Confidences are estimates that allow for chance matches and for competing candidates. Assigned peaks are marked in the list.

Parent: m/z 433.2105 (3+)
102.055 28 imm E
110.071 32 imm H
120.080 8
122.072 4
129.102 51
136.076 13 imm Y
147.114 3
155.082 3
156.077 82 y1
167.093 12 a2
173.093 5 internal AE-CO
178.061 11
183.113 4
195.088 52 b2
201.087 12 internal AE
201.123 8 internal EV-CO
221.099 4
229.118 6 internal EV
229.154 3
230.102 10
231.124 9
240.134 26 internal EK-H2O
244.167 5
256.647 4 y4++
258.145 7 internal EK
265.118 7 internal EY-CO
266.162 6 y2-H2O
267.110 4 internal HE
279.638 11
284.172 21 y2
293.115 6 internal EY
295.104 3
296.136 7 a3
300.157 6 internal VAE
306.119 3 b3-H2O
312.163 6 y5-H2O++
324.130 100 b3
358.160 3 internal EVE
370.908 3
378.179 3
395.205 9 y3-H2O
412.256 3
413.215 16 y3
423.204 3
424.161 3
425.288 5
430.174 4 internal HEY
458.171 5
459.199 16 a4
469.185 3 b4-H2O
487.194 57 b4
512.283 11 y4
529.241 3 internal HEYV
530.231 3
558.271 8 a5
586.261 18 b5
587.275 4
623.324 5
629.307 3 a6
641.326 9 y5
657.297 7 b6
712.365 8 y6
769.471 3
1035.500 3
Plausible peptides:
1. GHEYVAEVEKH	99%
PTMs: none
Chemical formula: C57H84N16O19
Calculated monoisotopic mass: 1296.6099 Da
Error: -0.1 ppm
Backbone bonds with an ion: 9 of 10
Protein: Hematopoietic lineage cell-specific protein (HCLS1, P14317)
Neutral mass: 1296.610 Da

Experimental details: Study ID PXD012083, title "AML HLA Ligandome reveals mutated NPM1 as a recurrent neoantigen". The sample was taken from Homo sapiens. Conditions of this sample: material: peripheral blood mononuclear cells; clinical group: acute myeloid leukemia; extract: HLA-bound peptides (immunoprecipitation). No protease was added before measurement. Precursor fragmentation: HCD.